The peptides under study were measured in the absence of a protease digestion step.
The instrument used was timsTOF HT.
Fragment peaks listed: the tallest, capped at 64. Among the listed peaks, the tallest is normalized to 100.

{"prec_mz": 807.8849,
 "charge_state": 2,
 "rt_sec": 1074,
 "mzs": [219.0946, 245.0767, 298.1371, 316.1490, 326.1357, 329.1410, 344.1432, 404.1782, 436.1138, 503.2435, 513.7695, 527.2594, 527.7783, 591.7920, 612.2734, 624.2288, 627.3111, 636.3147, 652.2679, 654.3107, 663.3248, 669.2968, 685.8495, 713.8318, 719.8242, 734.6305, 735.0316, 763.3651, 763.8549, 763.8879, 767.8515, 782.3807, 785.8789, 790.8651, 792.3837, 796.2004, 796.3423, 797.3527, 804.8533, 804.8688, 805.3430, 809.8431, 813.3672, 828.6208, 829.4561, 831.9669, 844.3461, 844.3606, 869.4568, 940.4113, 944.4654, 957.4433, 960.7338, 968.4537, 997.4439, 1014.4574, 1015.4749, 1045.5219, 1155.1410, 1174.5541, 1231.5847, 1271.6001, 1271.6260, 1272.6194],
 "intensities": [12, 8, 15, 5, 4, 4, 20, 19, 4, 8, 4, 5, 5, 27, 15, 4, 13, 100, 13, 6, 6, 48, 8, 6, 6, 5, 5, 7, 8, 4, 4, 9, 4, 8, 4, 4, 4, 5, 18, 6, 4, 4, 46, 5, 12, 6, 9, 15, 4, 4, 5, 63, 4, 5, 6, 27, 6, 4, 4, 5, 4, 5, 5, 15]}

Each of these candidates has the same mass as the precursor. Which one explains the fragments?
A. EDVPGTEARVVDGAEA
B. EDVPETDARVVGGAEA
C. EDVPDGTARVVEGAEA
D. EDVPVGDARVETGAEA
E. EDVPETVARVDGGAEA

(B)

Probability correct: 99%
Peaks accounted for:
ion	m/z
y2	219.09
y5	404.18
y6	503.24
y9	829.46
y10	944.47
y11	1045.52
y12	1174.55
y13	1271.63
y13²⁺	636.31
y14²⁺	685.85
b2	245.08
b3	344.14
b13²⁺	663.32
b15²⁺	763.37
y4-H2O	329.14
y13-H2O²⁺	627.31
b3-H2O	326.14
b13-H2O²⁺	654.31
a3	316.15